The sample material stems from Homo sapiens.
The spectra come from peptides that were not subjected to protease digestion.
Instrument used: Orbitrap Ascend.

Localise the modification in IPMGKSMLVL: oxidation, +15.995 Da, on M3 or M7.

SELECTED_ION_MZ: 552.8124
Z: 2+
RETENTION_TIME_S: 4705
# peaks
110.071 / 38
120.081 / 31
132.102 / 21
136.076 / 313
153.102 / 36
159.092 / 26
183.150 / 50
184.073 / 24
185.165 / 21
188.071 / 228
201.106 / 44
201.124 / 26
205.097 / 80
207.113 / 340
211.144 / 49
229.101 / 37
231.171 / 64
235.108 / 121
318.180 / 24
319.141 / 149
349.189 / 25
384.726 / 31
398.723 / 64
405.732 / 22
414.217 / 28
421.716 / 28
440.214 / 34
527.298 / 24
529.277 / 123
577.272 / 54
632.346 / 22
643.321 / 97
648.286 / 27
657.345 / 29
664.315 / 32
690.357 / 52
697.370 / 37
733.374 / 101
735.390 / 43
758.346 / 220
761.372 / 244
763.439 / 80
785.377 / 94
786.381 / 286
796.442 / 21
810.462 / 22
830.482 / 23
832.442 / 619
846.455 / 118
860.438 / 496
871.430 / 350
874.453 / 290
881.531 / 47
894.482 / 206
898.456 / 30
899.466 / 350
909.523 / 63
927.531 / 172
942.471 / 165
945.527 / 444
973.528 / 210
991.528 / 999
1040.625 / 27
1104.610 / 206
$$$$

Modification site M7, peptide IPMGKSM(+15.99)LVL. The modification must be on M7, not on M3, to fit b5 at 527.298 and y7 at 763.439.

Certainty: 99%
Fragment matches:
ion	m/z
y1	132.102
y2	231.171
y7	763.439
y8	894.482
y9	991.528
b2	211.144
b5	527.298
b7	761.372
b8	874.453
b9	973.528
y8-CH4SO	830.482
y9-CH4SO	927.531
b7-CH4SO	697.370
b9-CH4SO	909.523
a2	183.150
a7	733.374
a8	846.455
a9	945.527
parent	1104.610
internal PMGK	414.217
internal PMGKSM(+15.99)	648.286
Further peaks fit a co-eluting peptide: YAIDNPLHY [z=2] - b2 235.108, y2 319.141, y4 529.277, y5 643.321, y6 758.346, y7 871.430, y8 942.471